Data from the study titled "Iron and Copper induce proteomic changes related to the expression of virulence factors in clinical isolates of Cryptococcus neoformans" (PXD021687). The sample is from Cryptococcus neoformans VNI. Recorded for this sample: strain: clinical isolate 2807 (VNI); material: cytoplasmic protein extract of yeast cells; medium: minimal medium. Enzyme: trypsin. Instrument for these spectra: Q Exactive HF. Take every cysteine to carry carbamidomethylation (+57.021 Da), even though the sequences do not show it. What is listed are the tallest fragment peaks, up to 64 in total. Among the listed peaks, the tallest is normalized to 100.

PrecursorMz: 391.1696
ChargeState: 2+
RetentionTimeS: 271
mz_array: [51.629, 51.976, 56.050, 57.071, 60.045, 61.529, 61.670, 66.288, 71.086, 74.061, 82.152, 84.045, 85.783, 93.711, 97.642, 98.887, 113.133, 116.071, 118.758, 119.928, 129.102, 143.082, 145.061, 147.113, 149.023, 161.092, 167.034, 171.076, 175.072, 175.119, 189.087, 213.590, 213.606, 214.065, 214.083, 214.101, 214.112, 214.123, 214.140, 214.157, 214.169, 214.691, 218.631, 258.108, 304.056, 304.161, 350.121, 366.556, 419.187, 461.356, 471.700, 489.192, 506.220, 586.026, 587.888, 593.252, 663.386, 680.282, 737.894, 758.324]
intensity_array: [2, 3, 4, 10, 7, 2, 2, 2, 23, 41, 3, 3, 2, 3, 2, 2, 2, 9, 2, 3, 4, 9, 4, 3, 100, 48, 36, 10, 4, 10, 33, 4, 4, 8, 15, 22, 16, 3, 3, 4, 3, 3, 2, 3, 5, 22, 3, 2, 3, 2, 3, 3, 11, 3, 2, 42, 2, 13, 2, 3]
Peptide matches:
- TSSSDER (99%)
Modifications: none
Molecular formula: C28H48N10O16
Cleavages seen: 6 of 6
Taxon: Cryptococcus neoformans
Residues the ladder does not order: none
Explained peaks:
mz,ion
175.12,y1 +R
304.16,y2 +E
419.19,y3 +D
506.22,y4 +S
593.25,y5 +S
680.28,y6 +S
189.09,b2 +TS
489.19,y4-NH3
171.08,b2-H2O
258.11,b3-H2O
74.06,a1
161.09,a2
60.05,imm S
84.05,imm E-H2O